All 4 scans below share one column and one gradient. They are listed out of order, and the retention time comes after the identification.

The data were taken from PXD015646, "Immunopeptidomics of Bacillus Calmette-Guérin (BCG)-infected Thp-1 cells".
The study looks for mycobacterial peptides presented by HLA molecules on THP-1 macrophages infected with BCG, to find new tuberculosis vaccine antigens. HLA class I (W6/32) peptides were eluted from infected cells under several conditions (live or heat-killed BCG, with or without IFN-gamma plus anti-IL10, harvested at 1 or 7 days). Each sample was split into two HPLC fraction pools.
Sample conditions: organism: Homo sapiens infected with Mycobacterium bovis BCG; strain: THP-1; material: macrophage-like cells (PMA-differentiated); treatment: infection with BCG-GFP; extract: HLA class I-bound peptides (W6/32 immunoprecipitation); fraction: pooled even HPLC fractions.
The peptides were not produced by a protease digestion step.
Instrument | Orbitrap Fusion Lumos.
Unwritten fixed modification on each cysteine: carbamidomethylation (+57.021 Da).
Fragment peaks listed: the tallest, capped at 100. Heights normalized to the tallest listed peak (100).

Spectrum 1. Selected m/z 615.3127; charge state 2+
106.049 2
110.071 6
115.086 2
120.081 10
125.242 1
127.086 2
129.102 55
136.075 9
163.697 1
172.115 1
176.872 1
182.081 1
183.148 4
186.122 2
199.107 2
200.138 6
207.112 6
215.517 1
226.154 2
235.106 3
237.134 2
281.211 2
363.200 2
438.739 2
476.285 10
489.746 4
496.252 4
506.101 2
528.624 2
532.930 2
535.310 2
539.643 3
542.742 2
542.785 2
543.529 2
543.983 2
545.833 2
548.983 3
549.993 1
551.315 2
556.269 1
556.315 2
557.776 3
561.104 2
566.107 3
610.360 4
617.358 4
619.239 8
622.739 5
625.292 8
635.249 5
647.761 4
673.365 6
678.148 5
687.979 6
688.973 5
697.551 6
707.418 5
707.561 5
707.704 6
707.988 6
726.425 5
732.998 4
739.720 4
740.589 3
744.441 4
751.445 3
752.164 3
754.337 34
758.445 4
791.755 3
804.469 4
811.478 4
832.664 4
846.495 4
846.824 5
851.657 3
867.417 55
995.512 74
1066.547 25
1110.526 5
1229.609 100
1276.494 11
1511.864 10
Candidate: YAKLEERTGY [almost certain, 99%]
What each peak is:
- Imm-Y, 136.075
- y1, 182.081
- a2, 207.112
- b2, 235.106
- b3, 363.200
- b4, 476.285
- y8-NH3++, 489.746
- y4, 496.252
- y5, 625.292
- y6, 754.337
- y7, 867.417
- y8, 995.512
- y9, 1066.547
- parent, 1229.609
tR = 34.3 min

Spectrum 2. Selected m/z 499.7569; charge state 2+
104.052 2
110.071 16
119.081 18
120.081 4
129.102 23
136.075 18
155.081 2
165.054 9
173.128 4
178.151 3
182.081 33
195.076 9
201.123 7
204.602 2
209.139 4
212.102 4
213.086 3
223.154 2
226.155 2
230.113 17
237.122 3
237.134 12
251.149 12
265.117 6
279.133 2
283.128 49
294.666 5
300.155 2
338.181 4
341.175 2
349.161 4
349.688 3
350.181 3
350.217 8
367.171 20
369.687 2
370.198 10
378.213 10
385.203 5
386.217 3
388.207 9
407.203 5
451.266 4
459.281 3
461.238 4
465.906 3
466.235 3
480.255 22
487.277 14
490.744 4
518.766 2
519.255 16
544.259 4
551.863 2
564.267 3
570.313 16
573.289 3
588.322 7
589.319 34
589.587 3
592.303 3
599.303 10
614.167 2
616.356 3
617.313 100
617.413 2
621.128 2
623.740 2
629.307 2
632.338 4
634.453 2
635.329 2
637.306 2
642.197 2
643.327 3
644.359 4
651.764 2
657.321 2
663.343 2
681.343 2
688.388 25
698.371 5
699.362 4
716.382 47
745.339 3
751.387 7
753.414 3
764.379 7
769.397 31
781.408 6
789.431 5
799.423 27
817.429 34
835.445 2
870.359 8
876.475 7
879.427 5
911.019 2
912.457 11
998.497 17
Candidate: TQHLHVTY [almost certain, 99%]
What each peak is:
- Imm-H, 110.071
- Imm-Y, 136.075
- int VT-CO, 173.128
- y1, 182.081
- int VT, 201.123
- int HV-CO, 209.139
- b2-H2O, 212.102
- b2-NH3, 213.086
- int HL-CO, 223.154
- b2, 230.113
- int HV, 237.134
- int HL, 251.149
- y2-H2O, 265.117
- y2, 283.128
- b5-H2O++, 300.155
- int HVT, 338.181
- b3-H2O, 349.161
- b6-H2O++, 349.688
- b6-NH3++, 350.181
- int LHV, 350.217
- b3, 367.171
- y6++, 385.203
- int HLH, 388.207
- int LHVT, 451.266
- b4, 480.255
- int HLHV, 487.277
- parent-H2O++, 490.744
- y4, 519.255
- a5, 589.319
- b5-H2O, 599.303
- b5, 617.313
- y5, 632.338
- a6, 688.388
- b6-H2O, 698.371
- b6-NH3, 699.362
- b6, 716.382
- y6-H2O, 751.387
- y6, 769.397
- a7, 789.431
- b7-H2O, 799.423
- b7, 817.429
- parent, 998.497
tR = 33.4 min

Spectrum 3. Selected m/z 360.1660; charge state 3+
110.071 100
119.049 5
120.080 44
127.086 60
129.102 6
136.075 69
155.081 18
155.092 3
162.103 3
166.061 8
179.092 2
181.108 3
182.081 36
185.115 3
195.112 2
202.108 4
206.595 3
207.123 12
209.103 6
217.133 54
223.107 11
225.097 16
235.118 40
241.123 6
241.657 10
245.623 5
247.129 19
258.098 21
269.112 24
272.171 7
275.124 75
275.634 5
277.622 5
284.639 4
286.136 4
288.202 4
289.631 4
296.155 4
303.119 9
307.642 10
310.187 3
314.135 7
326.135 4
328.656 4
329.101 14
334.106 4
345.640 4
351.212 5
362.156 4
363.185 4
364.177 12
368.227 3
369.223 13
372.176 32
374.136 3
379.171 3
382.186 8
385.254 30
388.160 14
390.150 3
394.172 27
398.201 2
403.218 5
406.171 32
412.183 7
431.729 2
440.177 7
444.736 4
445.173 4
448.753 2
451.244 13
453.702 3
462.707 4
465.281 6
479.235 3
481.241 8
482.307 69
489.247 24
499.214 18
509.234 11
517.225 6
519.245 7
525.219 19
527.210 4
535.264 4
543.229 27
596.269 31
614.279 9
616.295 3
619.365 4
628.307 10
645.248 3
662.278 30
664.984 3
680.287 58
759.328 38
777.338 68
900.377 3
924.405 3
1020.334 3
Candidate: GPFPHHHSY [almost certain, 99%]
What each peak is:
- Imm-H, 110.071
- Imm-F, 120.080
- a2, 127.086
- Imm-Y, 136.075
- b2, 155.081
- y1, 182.081
- int PH-CO, 207.123
- int HS, 225.097
- int PH, 235.118
- int HH-CO, 247.129
- y2, 269.112
- int HH, 275.124
- int HHS, 362.156
- int PHH, 372.176
- int FPH, 382.186
- y3-H2O, 388.160
- y3, 406.171
- int HHH, 412.183
- y7-H2O++, 453.702
- y7++, 462.707
- int PFPH, 479.235
- int HHHS, 499.214
- int PHHH, 509.234
- int FPHH, 519.245
- y4-H2O, 525.219
- y4, 543.229
- int PHHHS, 596.269
- int PFPHH, 616.295
- y5-H2O, 662.278
- y5, 680.287
- y6-H2O, 759.328
- y6, 777.338
- y7, 924.405
tR = 27.0 min

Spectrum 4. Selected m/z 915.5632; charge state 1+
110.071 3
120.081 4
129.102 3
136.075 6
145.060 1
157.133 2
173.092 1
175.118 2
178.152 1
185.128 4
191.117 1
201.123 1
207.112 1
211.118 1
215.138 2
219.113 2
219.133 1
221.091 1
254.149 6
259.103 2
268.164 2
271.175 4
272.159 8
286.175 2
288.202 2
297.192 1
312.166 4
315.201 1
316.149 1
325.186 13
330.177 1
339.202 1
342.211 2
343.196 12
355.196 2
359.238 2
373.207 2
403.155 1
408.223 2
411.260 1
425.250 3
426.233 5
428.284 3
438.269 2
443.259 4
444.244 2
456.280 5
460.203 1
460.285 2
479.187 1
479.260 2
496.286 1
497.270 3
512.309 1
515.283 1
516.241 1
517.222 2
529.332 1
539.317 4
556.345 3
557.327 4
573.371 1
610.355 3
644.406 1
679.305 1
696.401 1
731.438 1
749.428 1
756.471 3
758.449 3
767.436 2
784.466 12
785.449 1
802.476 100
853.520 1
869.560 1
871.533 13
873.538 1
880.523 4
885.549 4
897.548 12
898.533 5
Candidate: ALSALTARL [highly likely, 90%]; or LASALTARL [less likely, 5%]
What each peak is, assuming the first:
- a2, 157.133
- b2, 185.128
- int ALT-H2O, 268.164
- b3, 272.159
- int ALT, 286.175
- y2, 288.202
- a4, 315.201
- b4-H2O, 325.186
- b4, 343.196
- y3, 359.238
- int SALT, 373.207
- a5, 428.284
- b5-H2O, 438.269
- y4-NH3, 443.259
- b5, 456.280
- y4, 460.285
- a6, 529.332
- b6-H2O, 539.317
- y5-NH3, 556.345
- b6, 557.327
- y5, 573.371
- b7-H2O, 610.355
- y6, 644.406
- y7, 731.438
- a8, 756.471
- b8-NH3, 767.436
- b8, 784.466
- parent-H2O, 897.548
- parent-NH3, 898.533
tR = 58.1 min